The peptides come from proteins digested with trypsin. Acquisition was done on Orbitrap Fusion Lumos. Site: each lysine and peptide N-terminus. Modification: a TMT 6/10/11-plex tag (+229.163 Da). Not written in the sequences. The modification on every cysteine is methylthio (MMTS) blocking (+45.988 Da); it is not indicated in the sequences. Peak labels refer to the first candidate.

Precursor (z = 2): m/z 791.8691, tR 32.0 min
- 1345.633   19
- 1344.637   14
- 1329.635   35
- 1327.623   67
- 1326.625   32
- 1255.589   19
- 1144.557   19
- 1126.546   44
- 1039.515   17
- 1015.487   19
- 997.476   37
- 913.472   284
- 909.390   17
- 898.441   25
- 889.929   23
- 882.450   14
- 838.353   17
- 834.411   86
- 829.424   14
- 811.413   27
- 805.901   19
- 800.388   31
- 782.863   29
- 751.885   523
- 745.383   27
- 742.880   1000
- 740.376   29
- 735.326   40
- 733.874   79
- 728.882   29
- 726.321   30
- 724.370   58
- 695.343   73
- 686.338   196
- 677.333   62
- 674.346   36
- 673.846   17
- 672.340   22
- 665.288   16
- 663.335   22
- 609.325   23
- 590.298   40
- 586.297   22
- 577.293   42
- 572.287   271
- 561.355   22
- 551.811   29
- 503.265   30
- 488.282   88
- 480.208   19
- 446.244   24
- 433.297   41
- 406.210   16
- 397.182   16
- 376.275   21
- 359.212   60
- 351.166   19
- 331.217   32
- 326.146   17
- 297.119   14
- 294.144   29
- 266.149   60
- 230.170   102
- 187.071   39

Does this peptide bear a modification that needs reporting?
Yes, namely phosphorylation on S4.

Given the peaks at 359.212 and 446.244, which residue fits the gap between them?
It works out to 87.032, which fits serine (S) (residue mass 87.032).

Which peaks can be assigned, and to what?
m/z 488.282: y4
m/z 674.346: y6
m/z 745.383: y7
m/z 913.472: y9
m/z 359.212: b1
m/z 446.244: b2
m/z 503.265: b3
m/z 838.353: b6
m/z 909.390: b7
m/z 726.321: b12++
m/z 1039.515: y11-H3PO4
m/z 1126.546: y12-H3PO4
m/z 572.287: b4-H3PO4
m/z 740.376: b6-H3PO4
m/z 811.413: b7-H3PO4
m/z 882.450: b8-H3PO4
m/z 997.476: b9-H3PO4
m/z 577.293: b10-H3PO4++
m/z 677.333: b12-H3PO4++
m/z 331.217: a1
m/z 742.880: parent-H3PO4++
m/z 782.863: parent-H2O++
m/z 187.071: int AD
m/z 230.170: intact tag

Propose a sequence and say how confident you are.
* ESGS(ph)PAAADRAEL	0.99

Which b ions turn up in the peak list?
b1, b2, b3, b6, b7 and b12.